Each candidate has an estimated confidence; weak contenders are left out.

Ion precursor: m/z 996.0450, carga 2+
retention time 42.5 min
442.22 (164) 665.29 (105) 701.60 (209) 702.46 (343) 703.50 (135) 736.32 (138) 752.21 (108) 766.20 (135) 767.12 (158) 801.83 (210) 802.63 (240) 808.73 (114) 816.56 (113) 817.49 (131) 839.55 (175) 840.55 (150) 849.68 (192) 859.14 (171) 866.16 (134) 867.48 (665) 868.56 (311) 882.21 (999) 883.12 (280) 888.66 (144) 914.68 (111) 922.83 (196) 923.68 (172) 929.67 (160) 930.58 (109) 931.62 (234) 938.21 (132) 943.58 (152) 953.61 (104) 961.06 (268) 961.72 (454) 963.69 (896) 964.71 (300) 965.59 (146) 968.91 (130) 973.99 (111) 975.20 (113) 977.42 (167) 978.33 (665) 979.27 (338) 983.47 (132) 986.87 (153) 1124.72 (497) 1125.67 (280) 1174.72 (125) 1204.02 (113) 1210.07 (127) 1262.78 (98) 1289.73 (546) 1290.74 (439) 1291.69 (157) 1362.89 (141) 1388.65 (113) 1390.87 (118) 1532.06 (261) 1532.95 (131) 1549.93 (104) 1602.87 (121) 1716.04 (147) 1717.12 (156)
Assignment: VEGRPGASLPPLDLQ[Deamidated]ALEK (95%)
Precursor mass error: +1.0 ppm | Share of listed intensity explained: 38% | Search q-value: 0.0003 | From protein: Pyruvate carboxylase, mitochondrial (PC, P11498) | Protein positions: 974-992 | Protein's organism: Homo sapiens | Measured neutral mass: 1990.075 Da
Peak annotations: {"y17++": 882.21, "b9": 867.48, "b13": 1289.73, "y10": 1124.72, "b13 isotope": 1290.74, "y6": 702.46, "b9 isotope": 868.56, "y10 isotope": 1125.67, "a9": 839.55, "b4": 442.22, "b17 isotope": 1717.12, "b17": 1716.04, "y6 isotope": 703.50, "y7": 817.49, "b12": 1174.72, "b16": 1602.87, "y8": 930.58, "y15": 1549.93}

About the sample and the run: Sample source (organism): Homo sapiens. Experimental condition: strain: HEK293T; material: cells; treatment: bait: MALAT1-targeting guide RNA; method: CARPID proximity labelling, LC-MS/MS. Digest: trypsin. The fragment scans are low resolution (about ±0.5 m/z).